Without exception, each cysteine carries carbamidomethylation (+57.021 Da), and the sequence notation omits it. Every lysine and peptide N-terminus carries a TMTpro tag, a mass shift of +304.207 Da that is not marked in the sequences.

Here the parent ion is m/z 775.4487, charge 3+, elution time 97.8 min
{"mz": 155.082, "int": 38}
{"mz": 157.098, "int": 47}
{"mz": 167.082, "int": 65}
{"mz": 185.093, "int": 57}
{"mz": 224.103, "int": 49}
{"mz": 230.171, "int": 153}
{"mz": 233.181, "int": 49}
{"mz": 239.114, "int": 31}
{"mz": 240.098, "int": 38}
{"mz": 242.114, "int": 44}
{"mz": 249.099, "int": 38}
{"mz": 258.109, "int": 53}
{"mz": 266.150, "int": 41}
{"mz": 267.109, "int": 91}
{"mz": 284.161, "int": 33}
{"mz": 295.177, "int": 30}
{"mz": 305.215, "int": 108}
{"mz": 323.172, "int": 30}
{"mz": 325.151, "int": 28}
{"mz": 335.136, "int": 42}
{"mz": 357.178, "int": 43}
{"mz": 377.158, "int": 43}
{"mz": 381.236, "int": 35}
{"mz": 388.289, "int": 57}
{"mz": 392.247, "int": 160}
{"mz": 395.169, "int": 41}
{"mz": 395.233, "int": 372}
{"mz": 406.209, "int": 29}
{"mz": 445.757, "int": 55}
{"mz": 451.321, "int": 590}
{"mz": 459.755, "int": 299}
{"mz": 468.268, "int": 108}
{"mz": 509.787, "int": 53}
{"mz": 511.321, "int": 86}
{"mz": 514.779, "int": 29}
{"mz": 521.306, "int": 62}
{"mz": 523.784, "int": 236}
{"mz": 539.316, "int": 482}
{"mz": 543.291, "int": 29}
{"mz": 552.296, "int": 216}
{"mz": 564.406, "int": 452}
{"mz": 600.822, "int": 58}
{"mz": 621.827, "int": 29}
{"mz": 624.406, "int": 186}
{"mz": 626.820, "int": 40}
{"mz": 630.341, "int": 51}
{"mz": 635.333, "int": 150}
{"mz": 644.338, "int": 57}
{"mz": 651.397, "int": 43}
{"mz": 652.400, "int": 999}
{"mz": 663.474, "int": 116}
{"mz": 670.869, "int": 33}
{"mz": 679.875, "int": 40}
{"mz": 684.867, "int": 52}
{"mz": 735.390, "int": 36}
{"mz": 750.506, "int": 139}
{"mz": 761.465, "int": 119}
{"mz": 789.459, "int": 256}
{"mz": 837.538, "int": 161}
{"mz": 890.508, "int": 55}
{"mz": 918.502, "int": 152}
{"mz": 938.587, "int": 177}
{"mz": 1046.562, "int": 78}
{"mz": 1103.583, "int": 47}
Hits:
  SFIHEQGPSVTSSVIK (prob. 0.90)
Modifications: only the fixed ones
Theoretical neutral mass: 2323.3033 Da
Explained intensity: 88%
Bonds covered: 15 of 15
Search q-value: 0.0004
Residues whose order the peaks leave open: none
Identified fragments: internal GP at 155.082, internal PS-CO at 157.098, internal PS-H2O at 167.082, internal PS at 185.093, internal GPS-H2O at 224.103, internal HE-CO at 239.114, internal EQ-H2O at 240.098, internal GPS at 242.114, internal HE-H2O at 249.099, internal EQ at 258.109, internal PSV-H2O at 266.150, internal HE at 267.109, internal PSV at 284.161, whole tag at 305.215, internal HEQ-H2O at 377.158, b1 at 392.247, internal HEQ at 395.169, b4++ at 395.233, y1 at 451.321, b5++ at 459.755, a2 at 511.321, b6-H2O++ at 514.779, b2-H2O at 521.306, b6++ at 523.784, b2 at 539.316, b7-H2O++ at 543.291, b7++ at 552.296, y2 at 564.406, b8++ at 600.822, a3 at 624.406, b9-H2O++ at 635.333, b9++ at 644.338, b3 at 652.400, y3 at 663.474, b10-H2O++ at 684.867, b11-H2O++ at 735.390, y4 at 750.506, a4 at 761.465, b4 at 789.459, y5 at 837.538, a5 at 890.508, b5 at 918.502, y6 at 938.587, b6 at 1046.562, b7 at 1103.583

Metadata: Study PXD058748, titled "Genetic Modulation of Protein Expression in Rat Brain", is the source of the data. Species of origin: Rattus norvegicus. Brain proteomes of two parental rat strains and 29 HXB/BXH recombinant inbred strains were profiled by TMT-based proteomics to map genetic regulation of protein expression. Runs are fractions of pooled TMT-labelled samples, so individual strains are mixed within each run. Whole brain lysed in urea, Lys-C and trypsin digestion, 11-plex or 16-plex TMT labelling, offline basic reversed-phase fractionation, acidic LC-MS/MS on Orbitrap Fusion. Sample conditions: material: whole brain. Digestion protease: trypsin. Instrument used: Orbitrap Fusion. Fragmentation used: HCD.